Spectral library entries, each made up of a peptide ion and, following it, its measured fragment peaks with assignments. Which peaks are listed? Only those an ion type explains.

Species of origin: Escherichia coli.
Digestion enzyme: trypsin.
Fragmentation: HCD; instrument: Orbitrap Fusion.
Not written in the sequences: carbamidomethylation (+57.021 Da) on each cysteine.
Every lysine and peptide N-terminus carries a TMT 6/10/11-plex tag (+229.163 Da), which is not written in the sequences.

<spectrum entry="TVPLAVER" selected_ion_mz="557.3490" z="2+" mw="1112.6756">
<moz>158.092 175.119 282.181 287.135 303.229 331.224 381.249 386.203 402.297 430.292 548.342 640.428 667.377 683.471 684.403 711.465 783.471 810.534 939.576</moz>
<I>15 100 17 14 20 59 13 10 22 83 16 42 15 10 79 88 23 26 21</I>
<ion>"y1-17" "y1" "internal PLA" "y2-17" "a1" "b1" "internal VPLA" "y3-17" "a2" "b2" "precursor-18^2" "b4" "y6-17" "a5" "y6" "b5" "y7" "b6" "b7"</ion>
</spectrum>
Assignment confidence: 99%

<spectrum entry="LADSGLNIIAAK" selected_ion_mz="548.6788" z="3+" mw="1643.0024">
<moz>376.281 447.318 518.355 529.324 631.439 673.377 758.465 786.460 787.463 900.503 1013.586</moz>
<I>53 60 100 16 38 58 9 30 30 61 8</I>
<ion>"y1" "y2" "y3" "b3" "y4" "b5" "a6" "b6" "b6 13C" "b7" "b8"</ion>
</spectrum>
Assignment confidence: 99%

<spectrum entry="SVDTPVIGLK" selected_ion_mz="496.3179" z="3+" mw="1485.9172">
<moz>317.208 376.281 416.276 489.365 531.303 546.387 604.356 614.340 632.351 659.470 729.404 800.477 828.471</moz>
<I>6 55 9 26 43 100 6 26 86 37 8 18 38</I>
<ion>"b1" "y1" "b2" "y2" "b3" "y3" "a4" "b4-18" "b4" "y4" "b5" "a6" "b6"</ion>
</spectrum>
Assignment confidence: 99%

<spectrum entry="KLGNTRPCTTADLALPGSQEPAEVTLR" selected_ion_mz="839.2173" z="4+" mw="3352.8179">
<moz>155.081 175.119 242.113 370.172 389.250 488.319 499.214 564.872 591.998 617.363 629.693 642.332 653.372 688.398 785.451 829.978 878.982 887.493 914.493 944.035 979.554 1036.095 1042.552 1129.578 1186.605 1283.657</moz>
<I>7 6 6 6 5 8 11 5 67 5 26 13 19 5 63 5 10 90 11 46 100 25 7 6 13 47</I>
<ion>"internal PG" "y1" "internal PGS" "internal PGSQ" "y3" "y4" "internal PGSQE" "b6^2" "b12^3" "y5" "b13^3" "y12^2" "b14^3" "y6" "y7" "b11^2" "b12-17^2" "b12^2" "y8" "b13^2" "b14^2" "b15^2" "y9" "y10" "y11" "y12"</ion>
</spectrum>
Assignment confidence: 99%

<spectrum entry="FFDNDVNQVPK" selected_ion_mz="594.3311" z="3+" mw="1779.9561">
<moz>237.171 376.282 377.245 473.334 524.313 572.403 639.340 753.382 868.409 967.477 1081.519 1209.578</moz>
<I>12 23 9 100 9 6 14 7 69 14 10 4</I>
<ion>"y2^2" "y1" "b1" "y2" "b2" "y3" "b3" "b4" "b5" "b6" "b7" "b8"</ion>
</spectrum>
Assignment confidence: 99%